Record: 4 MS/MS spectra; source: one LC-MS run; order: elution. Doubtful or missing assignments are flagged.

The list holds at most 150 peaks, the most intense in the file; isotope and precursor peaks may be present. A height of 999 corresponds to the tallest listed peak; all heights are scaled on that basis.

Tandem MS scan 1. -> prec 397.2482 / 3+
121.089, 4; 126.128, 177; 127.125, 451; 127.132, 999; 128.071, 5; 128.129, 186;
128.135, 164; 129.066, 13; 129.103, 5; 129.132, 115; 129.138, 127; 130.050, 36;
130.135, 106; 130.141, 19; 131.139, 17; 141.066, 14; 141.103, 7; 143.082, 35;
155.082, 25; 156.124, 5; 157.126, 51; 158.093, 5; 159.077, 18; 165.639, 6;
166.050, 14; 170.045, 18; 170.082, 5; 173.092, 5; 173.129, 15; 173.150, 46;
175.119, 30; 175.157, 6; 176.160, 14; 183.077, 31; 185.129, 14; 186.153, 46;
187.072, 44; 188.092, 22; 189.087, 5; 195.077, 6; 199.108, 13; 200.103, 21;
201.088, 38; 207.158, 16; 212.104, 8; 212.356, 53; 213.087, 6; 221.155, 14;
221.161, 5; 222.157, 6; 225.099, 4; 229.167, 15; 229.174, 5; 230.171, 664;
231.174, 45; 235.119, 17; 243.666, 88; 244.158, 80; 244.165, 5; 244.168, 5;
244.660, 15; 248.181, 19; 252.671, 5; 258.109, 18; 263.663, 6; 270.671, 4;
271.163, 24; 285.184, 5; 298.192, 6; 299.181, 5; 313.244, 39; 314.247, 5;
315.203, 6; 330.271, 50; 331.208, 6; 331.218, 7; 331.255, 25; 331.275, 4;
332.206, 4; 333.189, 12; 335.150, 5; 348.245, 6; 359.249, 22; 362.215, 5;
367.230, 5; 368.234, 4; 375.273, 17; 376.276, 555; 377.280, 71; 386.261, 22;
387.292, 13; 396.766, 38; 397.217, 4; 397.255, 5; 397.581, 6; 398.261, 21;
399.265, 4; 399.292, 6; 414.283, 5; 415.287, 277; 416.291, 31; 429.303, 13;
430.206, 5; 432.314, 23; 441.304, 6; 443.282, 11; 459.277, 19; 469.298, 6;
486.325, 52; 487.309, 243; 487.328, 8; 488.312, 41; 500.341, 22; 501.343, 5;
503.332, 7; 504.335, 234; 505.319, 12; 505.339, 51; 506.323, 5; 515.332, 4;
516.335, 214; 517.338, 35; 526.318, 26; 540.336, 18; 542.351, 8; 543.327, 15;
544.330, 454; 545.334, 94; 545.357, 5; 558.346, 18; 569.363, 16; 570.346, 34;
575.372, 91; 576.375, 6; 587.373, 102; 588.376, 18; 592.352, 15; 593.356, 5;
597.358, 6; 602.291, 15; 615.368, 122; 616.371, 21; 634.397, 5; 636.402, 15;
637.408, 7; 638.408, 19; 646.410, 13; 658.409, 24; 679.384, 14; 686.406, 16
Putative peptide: K(tmt)GEAAQK(tmt) [0.80]
Fragment matches: 126.128 = tag reporter, 127.125 = tag reporter, 127.132 = tag reporter, 128.129 = tag reporter, 128.135 = tag reporter, 129.132 = tag reporter, 129.138 = tag reporter, 130.135 = tag reporter, 130.141 = tag reporter, 131.139 = tag reporter, 143.082 = internal AA, 159.077 = internal GE-CO, 173.092 = internal EA-CO, 183.077 = internal EA-H2O, 187.072 = internal GE, 200.103 = internal AQ, 201.088 = internal EA, 230.171 = cleaved tag, 231.174 = cleaved tag+i, 244.158 = y2-NH3(2+), 244.660 = y2-NH3(2+)+i, 252.671 = y2(2+), 258.109 = internal GEA, 263.663 = b3-H2O(2+), 299.181 = b4-H2O(2+), 330.271 = a1, 359.249 = y1-NH3, 376.276 = y1, 377.280 = y1+i, 387.292 = a2, 415.287 = b2, 416.291 = b2+i, 486.325 = y2-H2O, 487.309 = y2-NH3, 487.328 = y2-H2O+i, 488.312 = y2-NH3+i, 504.335 = y2, 505.339 = y2+i, 516.335 = a3, 517.338 = a3+i, 526.318 = b3-H2O, 544.330 = b3, 545.334 = b3+i, 558.346 = y3-NH3, 575.372 = y3, 576.375 = y3+i, 587.373 = a4, 588.376 = a4+i, 597.358 = b4-H2O, 615.368 = b4, 616.371 = b4+i, 646.410 = y4, 658.409 = a5, 686.406 = b5

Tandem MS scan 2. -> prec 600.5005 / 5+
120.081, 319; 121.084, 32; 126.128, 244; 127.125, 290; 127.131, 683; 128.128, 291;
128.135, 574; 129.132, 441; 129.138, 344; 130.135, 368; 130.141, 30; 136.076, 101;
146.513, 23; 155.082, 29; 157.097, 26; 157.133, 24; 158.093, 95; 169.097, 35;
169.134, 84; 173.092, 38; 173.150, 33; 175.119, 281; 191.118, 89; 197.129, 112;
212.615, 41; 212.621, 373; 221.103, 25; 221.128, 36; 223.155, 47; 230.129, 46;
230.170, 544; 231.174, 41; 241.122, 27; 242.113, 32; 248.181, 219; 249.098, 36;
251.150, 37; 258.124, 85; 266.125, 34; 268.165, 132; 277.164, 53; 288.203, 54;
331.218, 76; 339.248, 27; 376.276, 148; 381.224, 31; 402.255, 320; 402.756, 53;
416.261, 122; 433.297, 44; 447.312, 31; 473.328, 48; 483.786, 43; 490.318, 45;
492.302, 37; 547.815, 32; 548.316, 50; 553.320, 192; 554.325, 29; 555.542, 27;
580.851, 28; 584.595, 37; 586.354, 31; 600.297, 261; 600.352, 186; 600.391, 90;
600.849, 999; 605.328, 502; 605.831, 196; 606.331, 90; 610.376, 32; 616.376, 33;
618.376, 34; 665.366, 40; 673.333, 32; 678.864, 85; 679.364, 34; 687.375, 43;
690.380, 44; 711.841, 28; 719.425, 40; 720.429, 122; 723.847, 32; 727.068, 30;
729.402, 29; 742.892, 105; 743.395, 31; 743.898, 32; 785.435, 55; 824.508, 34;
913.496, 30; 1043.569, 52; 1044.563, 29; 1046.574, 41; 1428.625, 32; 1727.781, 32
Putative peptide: (tmt)-TK(tmt)DYQDFQHLDNDNDHHQLR via the M+1 peak [0.98]
Fragment matches: 120.081 = Imm-F, 121.084 = Imm-F+i, 126.128 = tag reporter, 127.125 = tag reporter, 127.131 = tag reporter, 128.128 = tag reporter, 128.135 = tag reporter, 129.132 = tag reporter, 129.138 = tag reporter, 130.135 = tag reporter, 130.141 = tag reporter, 136.076 = Imm-Y, 158.093 = y1-NH3, 175.119 = y1, 223.155 = internal HL-CO, 230.170 = cleaved tag, 231.174 = cleaved tag+i, 251.150 = internal HL, 266.125 = internal QH, 277.164 = y4(2+), 288.203 = y2, 331.218 = b1, 402.255 = b3(2+), 402.756 = b3(2+)+i, 416.261 = y3, 483.786 = b4(2+), 547.815 = b5(2+), 548.316 = b5(2+)+i, 553.320 = y4, 554.325 = y4+i, 600.297 = precursor(5+), 605.328 = b6(2+), 605.831 = b6(2+)+i, 606.331 = b6(2+)+2i, 678.864 = b7(2+), 679.364 = b7(2+)+i, 690.380 = y5, 742.892 = b8(2+), 743.395 = b8(2+)+i, 743.898 = b8(2+)+2i

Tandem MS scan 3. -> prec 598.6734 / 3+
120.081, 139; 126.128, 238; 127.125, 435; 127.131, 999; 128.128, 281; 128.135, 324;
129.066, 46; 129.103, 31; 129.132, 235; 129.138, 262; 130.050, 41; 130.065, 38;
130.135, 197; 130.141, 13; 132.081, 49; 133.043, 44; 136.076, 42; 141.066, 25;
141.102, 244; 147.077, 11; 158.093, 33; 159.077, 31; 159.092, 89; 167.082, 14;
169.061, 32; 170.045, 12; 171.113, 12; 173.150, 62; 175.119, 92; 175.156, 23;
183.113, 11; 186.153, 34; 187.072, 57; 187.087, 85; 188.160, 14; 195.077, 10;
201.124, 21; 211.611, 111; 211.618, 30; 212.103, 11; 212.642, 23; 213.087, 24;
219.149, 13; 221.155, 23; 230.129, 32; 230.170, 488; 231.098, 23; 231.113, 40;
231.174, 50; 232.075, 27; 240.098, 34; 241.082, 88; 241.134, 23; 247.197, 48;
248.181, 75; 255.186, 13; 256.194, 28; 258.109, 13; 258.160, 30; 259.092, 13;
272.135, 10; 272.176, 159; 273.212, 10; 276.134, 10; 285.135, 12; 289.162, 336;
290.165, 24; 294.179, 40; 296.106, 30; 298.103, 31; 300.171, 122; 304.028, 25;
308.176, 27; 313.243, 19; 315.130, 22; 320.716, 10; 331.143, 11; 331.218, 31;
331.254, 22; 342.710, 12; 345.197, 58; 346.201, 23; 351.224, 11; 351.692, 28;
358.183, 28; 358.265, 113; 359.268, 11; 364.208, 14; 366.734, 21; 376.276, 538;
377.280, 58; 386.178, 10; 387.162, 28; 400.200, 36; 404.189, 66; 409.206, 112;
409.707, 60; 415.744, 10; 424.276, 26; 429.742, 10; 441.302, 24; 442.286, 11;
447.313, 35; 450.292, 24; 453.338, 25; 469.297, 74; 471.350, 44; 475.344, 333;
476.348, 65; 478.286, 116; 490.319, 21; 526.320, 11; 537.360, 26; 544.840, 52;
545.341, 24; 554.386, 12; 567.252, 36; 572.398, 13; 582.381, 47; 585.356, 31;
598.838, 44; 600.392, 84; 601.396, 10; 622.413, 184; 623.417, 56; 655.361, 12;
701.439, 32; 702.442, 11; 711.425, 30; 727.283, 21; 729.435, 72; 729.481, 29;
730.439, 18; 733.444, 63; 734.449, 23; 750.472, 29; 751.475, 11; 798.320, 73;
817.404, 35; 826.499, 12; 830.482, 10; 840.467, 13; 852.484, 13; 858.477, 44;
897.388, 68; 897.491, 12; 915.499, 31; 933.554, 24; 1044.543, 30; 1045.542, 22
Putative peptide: K(tmt)LEEEGEQFVK(tmt) [0.95] or (tmt)-KLEEEGEQFVK(tmt) [0.05]
Same sequence; the site is what is uncertain.
Fragment matches, taking the likeliest candidate: 120.081 = Imm-F, 126.128 = tag reporter, 127.125 = tag reporter, 127.131 = tag reporter, 128.128 = tag reporter, 128.135 = tag reporter, 129.132 = tag reporter, 129.138 = tag reporter, 130.135 = tag reporter, 130.141 = tag reporter, 230.170 = cleaved tag, 231.174 = cleaved tag+i, 315.130 = internal GEQ, 358.265 = y1-H2O, 359.268 = y1-H2O+i, 376.276 = y1, 377.280 = y1+i, 429.742 = b5(2+), 453.338 = b2-H2O, 471.350 = b2, 475.344 = y2, 476.348 = y2+i, 572.398 = a3, 582.381 = b3-H2O, 600.392 = b3, 601.396 = b3+i, 622.413 = y3, 623.417 = y3+i, 701.439 = a4, 702.442 = a4+i, 711.425 = b4-H2O, 729.435 = b4, 730.439 = b4+i, 733.444 = y4-NH3, 734.449 = y4-NH3+i, 750.472 = y4, 751.475 = y4+i, 830.482 = a5, 840.467 = b5-H2O, 858.477 = b5, 897.491 = b6-H2O, 915.499 = b6, 1044.543 = b7, 1045.542 = b7+i

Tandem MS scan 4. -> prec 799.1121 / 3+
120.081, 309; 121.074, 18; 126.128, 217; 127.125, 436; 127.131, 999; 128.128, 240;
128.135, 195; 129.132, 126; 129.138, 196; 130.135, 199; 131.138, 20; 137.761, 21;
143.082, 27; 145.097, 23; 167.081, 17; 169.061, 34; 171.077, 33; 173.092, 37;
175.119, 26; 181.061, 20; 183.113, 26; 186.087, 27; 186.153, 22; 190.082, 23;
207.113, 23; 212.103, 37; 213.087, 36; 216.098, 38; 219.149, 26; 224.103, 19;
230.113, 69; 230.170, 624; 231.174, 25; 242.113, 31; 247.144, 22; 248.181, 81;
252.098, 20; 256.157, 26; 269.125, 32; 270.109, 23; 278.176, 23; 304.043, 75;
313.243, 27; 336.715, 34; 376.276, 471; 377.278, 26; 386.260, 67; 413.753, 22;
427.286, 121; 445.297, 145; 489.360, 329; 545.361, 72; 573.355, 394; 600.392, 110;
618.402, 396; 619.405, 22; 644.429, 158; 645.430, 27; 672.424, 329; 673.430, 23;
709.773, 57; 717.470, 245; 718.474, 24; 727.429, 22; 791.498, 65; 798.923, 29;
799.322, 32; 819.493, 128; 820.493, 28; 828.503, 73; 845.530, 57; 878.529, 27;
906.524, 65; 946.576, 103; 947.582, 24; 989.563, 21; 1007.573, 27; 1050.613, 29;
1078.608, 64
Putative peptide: K(tmt)SQVFSTAADGQTQVEIK(tmt) [0.98]
Fragment matches: 120.081 = Imm-F, 126.128 = tag reporter, 127.125 = tag reporter, 127.131 = tag reporter, 128.128 = tag reporter, 128.135 = tag reporter, 129.132 = tag reporter, 129.138 = tag reporter, 130.135 = tag reporter, 131.138 = tag reporter, 143.082 = internal AA, 145.097 = internal TA-CO, 173.092 = internal TA, 186.087 = internal GQ, 212.103 = internal QT-H2O, 216.098 = internal SQ, 219.149 = internal VF-CO, 230.113 = internal QT, 230.170 = cleaved tag, 231.174 = cleaved tag+i, 247.144 = internal VF, 278.176 = b3-H2O(2+), 336.715 = b4(2+), 376.276 = y1, 377.278 = y1+i, 427.286 = b2-H2O, 445.297 = b2, 489.360 = y2, 545.361 = a3, 573.355 = b3, 600.392 = y3-H2O, 618.402 = y3, 619.405 = y3+i, 644.429 = a4, 645.430 = a4+i, 672.424 = b4, 673.430 = b4+i, 717.470 = y4, 718.474 = y4+i, 791.498 = a5, 819.493 = b5, 820.493 = b5+i, 828.503 = y5-NH3, 845.530 = y5, 878.529 = a6, 906.524 = b6, 946.576 = y6, 947.582 = y6+i, 989.563 = b7-H2O, 1007.573 = b7, 1050.613 = a8, 1078.608 = b8

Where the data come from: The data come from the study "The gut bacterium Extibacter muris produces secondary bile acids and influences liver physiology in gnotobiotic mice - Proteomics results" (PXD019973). The material is from Mus musculus. Sample conditions: material: liver. Digested with trypsin. The instrument in this experiment was Q Exactive HF.